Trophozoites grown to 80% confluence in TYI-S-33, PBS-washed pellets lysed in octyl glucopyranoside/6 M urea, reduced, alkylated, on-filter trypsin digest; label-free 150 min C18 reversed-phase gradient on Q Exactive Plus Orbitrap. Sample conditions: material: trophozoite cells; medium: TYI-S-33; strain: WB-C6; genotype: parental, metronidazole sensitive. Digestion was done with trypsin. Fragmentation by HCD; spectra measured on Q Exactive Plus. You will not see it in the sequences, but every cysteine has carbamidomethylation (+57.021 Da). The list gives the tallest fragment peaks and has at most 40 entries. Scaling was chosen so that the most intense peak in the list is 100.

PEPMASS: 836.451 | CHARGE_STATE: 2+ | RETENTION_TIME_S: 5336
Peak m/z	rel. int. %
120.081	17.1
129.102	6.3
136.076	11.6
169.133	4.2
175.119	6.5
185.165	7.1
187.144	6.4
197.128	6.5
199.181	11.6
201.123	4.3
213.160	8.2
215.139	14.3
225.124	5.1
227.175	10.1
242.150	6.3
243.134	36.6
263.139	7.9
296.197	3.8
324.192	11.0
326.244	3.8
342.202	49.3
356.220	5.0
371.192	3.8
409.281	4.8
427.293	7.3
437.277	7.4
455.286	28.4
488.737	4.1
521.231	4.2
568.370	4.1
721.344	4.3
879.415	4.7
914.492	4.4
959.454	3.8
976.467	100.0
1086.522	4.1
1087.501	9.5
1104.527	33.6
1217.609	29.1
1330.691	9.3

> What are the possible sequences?
- ELVIIQPGTSICWR (0.99)

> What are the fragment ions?
y1 at 175.119, int. LV-CO at 185.165, int. II-CO at 199.181, int. SI at 201.123, int. LV at 213.160, a2 at 215.139, b2-H2O at 225.124, int. II at 227.175, int. IQ at 242.150, b2 at 243.134, b3-H2O at 324.192, int. LVI at 326.244, b3 at 342.202, a4 at 427.293, b4-H2O at 437.277, b4 at 455.286, y8^2 at 488.737, y3 at 521.231, b5 at 568.370, y5 at 721.344, y7 at 879.415, y8 at 976.467, y9-H2O at 1086.522, y9-NH3 at 1087.501, y9 at 1104.527, y10 at 1217.609, y11 at 1330.691

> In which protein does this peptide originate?
Uncharacterized protein (GL50803_0094463, A8BAA3, Giardia intestinalis), residues 230 to 243.

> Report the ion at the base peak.
Assignment for m/z 976.467: y8, i.e. the last 8 residues (PGTSICWR), charge 1+.

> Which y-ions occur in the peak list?
y1, y3, y5, y7, y8, y9, y10 and y11.